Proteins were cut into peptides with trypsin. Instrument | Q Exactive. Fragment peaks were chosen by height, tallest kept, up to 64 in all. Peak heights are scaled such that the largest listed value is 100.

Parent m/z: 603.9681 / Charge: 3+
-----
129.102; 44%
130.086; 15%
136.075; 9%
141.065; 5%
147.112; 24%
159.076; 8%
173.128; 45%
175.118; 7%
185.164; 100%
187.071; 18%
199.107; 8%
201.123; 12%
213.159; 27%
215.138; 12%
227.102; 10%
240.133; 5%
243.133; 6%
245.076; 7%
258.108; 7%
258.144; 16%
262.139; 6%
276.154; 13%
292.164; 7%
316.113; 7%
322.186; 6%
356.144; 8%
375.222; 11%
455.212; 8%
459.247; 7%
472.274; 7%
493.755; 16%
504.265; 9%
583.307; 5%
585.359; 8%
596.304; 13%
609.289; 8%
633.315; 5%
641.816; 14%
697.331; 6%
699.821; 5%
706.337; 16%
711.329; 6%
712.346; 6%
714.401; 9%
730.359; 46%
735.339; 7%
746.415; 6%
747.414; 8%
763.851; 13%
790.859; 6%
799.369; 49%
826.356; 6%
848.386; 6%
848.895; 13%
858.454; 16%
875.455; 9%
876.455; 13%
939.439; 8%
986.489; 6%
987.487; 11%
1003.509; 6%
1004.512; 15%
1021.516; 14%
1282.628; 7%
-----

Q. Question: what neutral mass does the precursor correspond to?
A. Applying (m/z − 1.00728) × 3 yields 1808.882 Da.

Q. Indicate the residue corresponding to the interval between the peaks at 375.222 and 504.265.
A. Gap of 129.043 observed, consistent with residue mass 129.043 for glutamate (E).

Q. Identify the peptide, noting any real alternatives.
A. {"LVADEGGFYKPEEVEK": "99%"}

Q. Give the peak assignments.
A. 129.102 y1-H2O, 130.086 y1-NH3, 136.075 Y immonium, 147.112 y1, 159.076 internal-AD-CO, 185.164 a2, 187.071 internal-AD, 199.107 internal-PE-CO, 213.159 b2, 227.102 internal-PE, 245.076 internal-DE, 258.144 y2-H2O, 276.154 y2, 292.164 internal-YK, 316.113 internal-ADE, 356.144 internal-PEE, 375.222 y3, 455.212 internal-PEEV, 504.265 y4, 641.816 y11++, 697.331 y12-H2O++, 706.337 y12++, 712.346 y6-H2O, 730.359 y6, 763.851 y13++, 790.859 y14-NH3++, 799.369 y14++, 848.895 y15++, 858.454 y7, 1003.509 y8-H2O, 1021.516 y8, 1282.628 y11
Looks chimeric with: KTELIEPEADESKLDDHHFR [z=4] - 175.118 y1, 322.186 y2, 459.247 y3, 472.274 b4, 585.359 b5, 596.304 y4, 711.329 y5, 714.401 b6, 826.356 y6, 939.439 y7